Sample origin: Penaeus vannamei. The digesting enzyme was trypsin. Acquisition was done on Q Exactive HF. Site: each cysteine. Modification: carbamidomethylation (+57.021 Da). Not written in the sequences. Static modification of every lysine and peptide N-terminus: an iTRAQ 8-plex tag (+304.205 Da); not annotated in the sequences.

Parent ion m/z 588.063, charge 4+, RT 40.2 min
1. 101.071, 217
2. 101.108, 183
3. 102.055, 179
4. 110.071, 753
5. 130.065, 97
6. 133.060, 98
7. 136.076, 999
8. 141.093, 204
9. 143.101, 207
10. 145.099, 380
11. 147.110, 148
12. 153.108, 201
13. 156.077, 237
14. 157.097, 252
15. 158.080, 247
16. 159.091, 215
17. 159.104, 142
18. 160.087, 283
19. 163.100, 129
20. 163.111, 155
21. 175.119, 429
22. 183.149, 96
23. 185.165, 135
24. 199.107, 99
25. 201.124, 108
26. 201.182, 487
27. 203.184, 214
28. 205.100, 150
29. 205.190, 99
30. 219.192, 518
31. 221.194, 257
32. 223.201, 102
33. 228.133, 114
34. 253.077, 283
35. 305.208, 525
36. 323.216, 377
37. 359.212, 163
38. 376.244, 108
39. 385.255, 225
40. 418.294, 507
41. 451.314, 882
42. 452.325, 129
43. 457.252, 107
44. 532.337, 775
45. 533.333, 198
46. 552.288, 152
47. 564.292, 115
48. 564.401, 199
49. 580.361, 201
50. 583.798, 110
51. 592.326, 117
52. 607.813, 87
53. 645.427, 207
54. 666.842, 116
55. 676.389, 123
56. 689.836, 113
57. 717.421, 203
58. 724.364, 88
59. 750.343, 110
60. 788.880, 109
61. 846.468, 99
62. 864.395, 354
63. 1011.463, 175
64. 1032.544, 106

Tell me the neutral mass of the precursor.
The neutral mass is 2348.223 Da, from (m/z − 1.00728) × 4.

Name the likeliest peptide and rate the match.
- INLQEDTQAWEHEK - almost certain

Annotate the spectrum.
101.071 (Q immonium), 102.055 (E immonium), 110.071 (H immonium), 159.091 (W immonium), 359.212 (y3++), 418.294 (b1+), 451.314 (y1+), 532.337 (b2+), 552.288 (y6++), 580.361 (y2+), 583.798 (precursor-NH3++++), 607.813 (y7-NH3++), 645.427 (b3+), 666.842 (y8++), 717.421 (y3+), 724.364 (y9++), 788.880 (y10++), 846.468 (y4+), 1032.544 (y5+)